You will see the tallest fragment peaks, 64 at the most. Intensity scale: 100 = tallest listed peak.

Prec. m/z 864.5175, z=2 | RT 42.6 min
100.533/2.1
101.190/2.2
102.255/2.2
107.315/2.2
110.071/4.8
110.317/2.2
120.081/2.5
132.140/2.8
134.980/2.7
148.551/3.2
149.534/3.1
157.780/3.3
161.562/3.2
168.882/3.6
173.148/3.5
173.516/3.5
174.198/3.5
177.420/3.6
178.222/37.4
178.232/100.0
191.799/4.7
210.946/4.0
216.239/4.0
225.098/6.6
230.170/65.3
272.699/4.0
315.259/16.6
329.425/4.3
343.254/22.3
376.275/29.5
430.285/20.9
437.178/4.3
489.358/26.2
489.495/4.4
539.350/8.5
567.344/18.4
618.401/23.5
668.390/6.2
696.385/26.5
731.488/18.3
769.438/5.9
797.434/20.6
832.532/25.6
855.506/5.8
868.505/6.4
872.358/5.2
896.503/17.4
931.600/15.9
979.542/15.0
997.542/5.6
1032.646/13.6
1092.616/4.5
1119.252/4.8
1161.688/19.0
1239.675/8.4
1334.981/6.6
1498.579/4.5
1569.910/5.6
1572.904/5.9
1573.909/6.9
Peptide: (+229.16)-LSHETVTIELK(+229.16)
Conf.: very strong, 99%
Formula: C72[13C]8H136N16[15N]2O23
Theoretical neutral mass: 1727.0235 Da
Precursor mass error: -1.8 ppm
Bond coverage: 10 of 10
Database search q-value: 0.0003
Protein match: Small nuclear ribonucleoprotein Sm D1 (Snrpd1, A6KNE7)
Position in protein: 10-20
Taxon: Rattus norvegicus
Precursor neutral mass: 1727.020 Da
Ions assigned: {"230.170": "intact tag", "376.275": "y1", "696.385": "b4", "489.358": "y2", "832.532": "y5", "618.401": "y3", "343.254": "b1", "430.285": "b2", "797.434": "b5", "1161.688": "y8", "567.344": "b3", "731.488": "y4", "896.503": "b6", "315.259": "a1", "931.600": "y6", "979.542": "b7-H2O", "1032.646": "y7", "539.350": "a3", "1239.675": "b9", "225.098": "internal-SH", "868.505": "a6", "668.390": "a4", "769.438": "a5", "855.506": "precursor-H2O 2+", "997.542": "b7", "110.071": "immonium H", "1092.616": "b8-H2O"}

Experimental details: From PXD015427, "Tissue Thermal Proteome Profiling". Species: Rattus norvegicus. Enzyme: trypsin. Setup: Q Exactive, HCD.